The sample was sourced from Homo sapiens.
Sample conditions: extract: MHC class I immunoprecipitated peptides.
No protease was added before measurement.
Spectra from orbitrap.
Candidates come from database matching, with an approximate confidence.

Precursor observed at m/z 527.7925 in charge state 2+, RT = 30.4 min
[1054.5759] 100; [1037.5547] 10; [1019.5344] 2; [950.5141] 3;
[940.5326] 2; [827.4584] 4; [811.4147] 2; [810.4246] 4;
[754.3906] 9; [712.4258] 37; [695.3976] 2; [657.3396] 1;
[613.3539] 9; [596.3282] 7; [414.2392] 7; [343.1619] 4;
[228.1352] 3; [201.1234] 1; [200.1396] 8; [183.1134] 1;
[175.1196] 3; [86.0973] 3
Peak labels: 175.12: y1 +R, 613.35: y5, 712.43: y6 +V, 827.46: y7 +D, 940.53: y8 +I, 228.14: b2 +NI, 343.16: b3 +D, 596.33: y5-17, 695.40: y6-17, 810.42: y7-17, 200.14: a2, 1054.58: p, 86.10: imm(L/I)
Candidates, best first:
* NIDVPNRAR: 99%
Modified residues: none
Chemical formula: C43H75N17O14
Monoisotopic mass: 1053.5679 Da
Error: +2.4 ppm
Intensity explained: 84%
Backbone bonds with an ion: 5 of 8
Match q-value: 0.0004
From protein: Mediator of RNA polymerase II transcription subunit 13 (MED13, Q9UHV7)
Protein's organism: Homo sapiens
Measured neutral mass: 1053.570 Da